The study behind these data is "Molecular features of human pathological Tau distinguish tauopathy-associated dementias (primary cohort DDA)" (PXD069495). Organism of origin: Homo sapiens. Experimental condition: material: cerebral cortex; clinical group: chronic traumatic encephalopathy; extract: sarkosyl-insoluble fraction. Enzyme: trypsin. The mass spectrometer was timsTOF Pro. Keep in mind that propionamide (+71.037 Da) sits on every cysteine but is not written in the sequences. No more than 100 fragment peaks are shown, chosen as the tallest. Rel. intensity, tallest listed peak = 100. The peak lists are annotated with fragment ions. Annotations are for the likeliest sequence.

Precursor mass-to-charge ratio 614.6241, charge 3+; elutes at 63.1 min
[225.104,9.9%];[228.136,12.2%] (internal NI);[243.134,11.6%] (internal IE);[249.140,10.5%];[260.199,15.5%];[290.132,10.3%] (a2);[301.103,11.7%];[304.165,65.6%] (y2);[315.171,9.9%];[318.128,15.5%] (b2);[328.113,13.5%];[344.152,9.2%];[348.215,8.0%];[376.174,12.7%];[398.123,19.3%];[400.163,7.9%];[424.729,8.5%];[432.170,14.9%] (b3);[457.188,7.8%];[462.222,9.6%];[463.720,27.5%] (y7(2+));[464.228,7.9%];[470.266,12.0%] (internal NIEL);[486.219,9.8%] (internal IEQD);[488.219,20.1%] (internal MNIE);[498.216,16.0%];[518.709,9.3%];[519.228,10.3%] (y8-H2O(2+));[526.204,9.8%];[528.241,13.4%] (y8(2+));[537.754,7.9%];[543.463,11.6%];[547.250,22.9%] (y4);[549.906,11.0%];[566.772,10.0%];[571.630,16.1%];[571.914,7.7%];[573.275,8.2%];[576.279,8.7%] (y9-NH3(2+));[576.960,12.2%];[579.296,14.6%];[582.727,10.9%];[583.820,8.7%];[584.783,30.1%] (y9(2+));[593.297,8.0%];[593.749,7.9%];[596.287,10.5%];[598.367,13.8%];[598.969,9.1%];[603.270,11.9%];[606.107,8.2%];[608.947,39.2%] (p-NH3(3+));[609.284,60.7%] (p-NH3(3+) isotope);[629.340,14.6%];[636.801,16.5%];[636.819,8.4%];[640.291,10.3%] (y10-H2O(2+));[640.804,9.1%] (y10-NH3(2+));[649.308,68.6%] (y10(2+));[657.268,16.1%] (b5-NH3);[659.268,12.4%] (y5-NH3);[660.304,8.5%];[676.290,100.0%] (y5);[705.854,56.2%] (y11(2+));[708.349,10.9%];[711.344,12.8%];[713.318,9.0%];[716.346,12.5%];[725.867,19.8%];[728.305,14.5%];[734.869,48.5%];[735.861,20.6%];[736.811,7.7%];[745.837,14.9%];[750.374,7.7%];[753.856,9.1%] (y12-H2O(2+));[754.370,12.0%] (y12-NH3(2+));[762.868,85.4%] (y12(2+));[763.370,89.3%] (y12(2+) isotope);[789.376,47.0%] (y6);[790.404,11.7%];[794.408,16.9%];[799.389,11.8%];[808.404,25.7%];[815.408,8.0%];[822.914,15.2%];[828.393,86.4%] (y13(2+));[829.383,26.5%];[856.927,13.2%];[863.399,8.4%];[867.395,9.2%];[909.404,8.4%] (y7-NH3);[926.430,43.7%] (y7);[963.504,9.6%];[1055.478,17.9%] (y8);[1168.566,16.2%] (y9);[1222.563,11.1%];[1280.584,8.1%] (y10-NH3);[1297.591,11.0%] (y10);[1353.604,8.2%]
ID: WMNIELEHIEQDER
Probability: 99%
Close rivals: none close
Mods: none
Monoisotopic mass: 1840.8414 Da
Matched intensity: 58%
Bonds covered: 11 of 13
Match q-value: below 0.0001
Species: Homo sapiens
Specificity: one end was not made by the enzyme
Residues whose order the peaks leave open: Q11-D12, E13-R14